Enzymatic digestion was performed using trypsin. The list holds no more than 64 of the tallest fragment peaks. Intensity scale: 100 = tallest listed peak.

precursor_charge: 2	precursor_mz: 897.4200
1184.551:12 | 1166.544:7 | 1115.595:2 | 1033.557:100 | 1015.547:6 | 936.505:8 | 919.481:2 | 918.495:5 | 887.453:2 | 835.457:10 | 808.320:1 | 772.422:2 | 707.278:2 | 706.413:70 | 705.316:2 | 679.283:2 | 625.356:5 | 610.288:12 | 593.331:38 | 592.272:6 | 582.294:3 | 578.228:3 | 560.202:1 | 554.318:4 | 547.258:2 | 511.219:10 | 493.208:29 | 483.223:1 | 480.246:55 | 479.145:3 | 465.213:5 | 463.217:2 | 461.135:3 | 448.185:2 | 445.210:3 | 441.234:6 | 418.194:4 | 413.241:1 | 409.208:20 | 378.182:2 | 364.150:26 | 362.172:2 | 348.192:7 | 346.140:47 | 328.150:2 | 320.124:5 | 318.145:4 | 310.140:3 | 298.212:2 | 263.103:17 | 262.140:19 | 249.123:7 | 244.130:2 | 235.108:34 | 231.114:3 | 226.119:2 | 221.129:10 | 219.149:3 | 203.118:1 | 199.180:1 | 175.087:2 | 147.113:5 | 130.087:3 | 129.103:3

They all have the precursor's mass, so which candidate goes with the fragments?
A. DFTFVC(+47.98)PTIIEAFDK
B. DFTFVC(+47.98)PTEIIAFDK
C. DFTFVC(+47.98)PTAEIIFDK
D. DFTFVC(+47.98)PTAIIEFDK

B; DFTFVC(+47.98)PTEIIAFDK. Count of matched b and y ions: 12 for A, 14 for B, 11 for C and 11 for D.

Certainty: 90%
Annotation:
m/z 129.10: y1-H2O
m/z 130.09: y1-NH3
m/z 147.11: y1
m/z 221.13: internal FT-CO
m/z 231.11: internal FT-H2O
m/z 235.11: a2
m/z 244.13: y2-H2O
m/z 249.12: internal FT
m/z 262.14: y2
m/z 263.10: b2
m/z 298.21: internal IIA
m/z 310.14: internal PTE-H2O
m/z 328.15: internal PTE
m/z 346.14: b3-H2O
m/z 348.19: internal TFV
m/z 364.15: b3
m/z 409.21: y3
m/z 441.23: internal PTEI
m/z 463.22: y4-NH3
m/z 479.15: internal C(+47.98)PTE
m/z 480.25: y4
m/z 483.22: a4
m/z 493.21: b4-H2O
m/z 511.22: b4
m/z 554.32: internal PTEII
m/z 582.29: a5
m/z 592.27: b5-H2O
m/z 593.33: y5
m/z 610.29: b5
m/z 625.36: internal PTEIIA
m/z 706.41: y6
m/z 835.46: y7
m/z 918.50: y8-H2O
m/z 919.48: y8-NH3
m/z 936.51: y8
m/z 1015.55: y9-H2O
m/z 1033.56: y9
m/z 1166.54: y10-H2O
m/z 1184.55: y10